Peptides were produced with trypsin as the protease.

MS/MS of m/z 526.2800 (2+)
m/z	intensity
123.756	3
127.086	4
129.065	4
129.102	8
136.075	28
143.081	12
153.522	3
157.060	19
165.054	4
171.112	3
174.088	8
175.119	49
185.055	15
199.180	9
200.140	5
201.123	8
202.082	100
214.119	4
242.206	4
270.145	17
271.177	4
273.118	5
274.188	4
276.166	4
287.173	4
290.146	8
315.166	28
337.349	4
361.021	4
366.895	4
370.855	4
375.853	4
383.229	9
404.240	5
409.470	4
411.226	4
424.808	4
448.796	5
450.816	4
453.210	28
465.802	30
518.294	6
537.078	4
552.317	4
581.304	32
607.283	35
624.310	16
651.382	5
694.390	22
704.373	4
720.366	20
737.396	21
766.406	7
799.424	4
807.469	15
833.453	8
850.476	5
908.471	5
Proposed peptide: SNLLK[+43.0058]YDR
ID confidence: 0.90
PTMs: carbamylation on K5; Monoisotopic mass: 1050.5458 Da; Precursor mass error: -0.3 ppm; Cleavages seen: 6 of 7; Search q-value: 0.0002; From protein: RNA helicase (PTSG_10952, F2US99); Order not shown by the fragments: S1-N2
Fragment matches: [(202.082, "b2"), (175.119, "y1"), (607.283, "y4-NH3"), (136.075, "imm Y"), (453.210, "y3"), (315.166, "b3"), (737.396, "y5"), (720.366, "y5-NH3"), (624.310, "y4"), (185.055, "b2-NH3"), (833.453, "y6-NH3"), (290.146, "y2"), (174.088, "a2"), (850.476, "y6"), (273.118, "y2-NH3"), (287.173, "a3"), (411.226, "b4-NH3")]